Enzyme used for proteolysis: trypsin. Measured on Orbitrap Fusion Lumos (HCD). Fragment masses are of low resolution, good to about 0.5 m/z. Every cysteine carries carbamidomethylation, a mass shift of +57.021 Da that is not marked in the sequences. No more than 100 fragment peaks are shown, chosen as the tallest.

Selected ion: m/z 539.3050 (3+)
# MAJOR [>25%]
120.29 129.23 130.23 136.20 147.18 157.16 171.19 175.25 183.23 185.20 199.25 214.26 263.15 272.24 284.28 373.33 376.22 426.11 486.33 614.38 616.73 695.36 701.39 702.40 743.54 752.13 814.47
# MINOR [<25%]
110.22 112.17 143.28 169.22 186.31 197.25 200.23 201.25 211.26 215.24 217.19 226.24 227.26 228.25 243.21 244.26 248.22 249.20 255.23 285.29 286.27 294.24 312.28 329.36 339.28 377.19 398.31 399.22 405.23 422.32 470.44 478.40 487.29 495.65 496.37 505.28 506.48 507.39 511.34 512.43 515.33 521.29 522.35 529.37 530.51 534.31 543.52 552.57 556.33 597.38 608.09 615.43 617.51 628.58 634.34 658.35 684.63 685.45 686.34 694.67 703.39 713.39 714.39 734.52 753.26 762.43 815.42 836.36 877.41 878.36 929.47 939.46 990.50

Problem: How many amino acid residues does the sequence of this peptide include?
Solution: 14 residues in total.

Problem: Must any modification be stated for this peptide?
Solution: No.

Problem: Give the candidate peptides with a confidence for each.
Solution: LNGVELLDKETTRK
P(correct): 0.99
Could also be: n/a

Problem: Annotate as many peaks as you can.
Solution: 129.23 -> y1-H2O; 147.18 -> y1; 505.28 -> y4; 552.57 -> y9 2+; 556.33 -> b10 2+; 616.73 -> y10 2+; 634.34 -> y5; 752.13 -> y13 2+; 762.43 -> y6; 877.41 -> y7; 990.50 -> y8